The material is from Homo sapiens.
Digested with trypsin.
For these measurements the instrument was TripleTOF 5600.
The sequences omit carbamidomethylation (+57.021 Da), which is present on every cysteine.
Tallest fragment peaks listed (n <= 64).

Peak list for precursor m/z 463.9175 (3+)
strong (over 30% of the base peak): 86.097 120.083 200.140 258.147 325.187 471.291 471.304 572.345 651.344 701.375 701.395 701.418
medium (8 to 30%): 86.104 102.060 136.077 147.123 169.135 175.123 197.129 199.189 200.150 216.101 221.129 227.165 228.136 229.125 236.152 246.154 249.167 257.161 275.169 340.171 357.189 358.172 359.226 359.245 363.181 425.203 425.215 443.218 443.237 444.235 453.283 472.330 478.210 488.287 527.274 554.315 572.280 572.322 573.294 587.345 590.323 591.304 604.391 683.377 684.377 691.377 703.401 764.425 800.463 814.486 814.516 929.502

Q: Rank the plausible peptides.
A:
1. NINTFVETPVQK (confidence 99%)

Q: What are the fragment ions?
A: imm. L/I = 86.10, imm. F = 120.08, a2 = 200.14, b2 = 228.14, y4 2+ = 236.15, y2-H2O = 257.16, y2-NH3 = 258.15, y2 = 275.17, int PVQ = 325.19, b4-H2O = 425.22, b4 = 443.22, y4-H2O = 453.28, y4 = 471.29, b5-H2O = 572.28, y5 = 572.35, y10-NH3 2+ = 573.29, y6-H2O = 683.38, y6 = 701.38, y7 = 800.46, y8-H2O = 929.50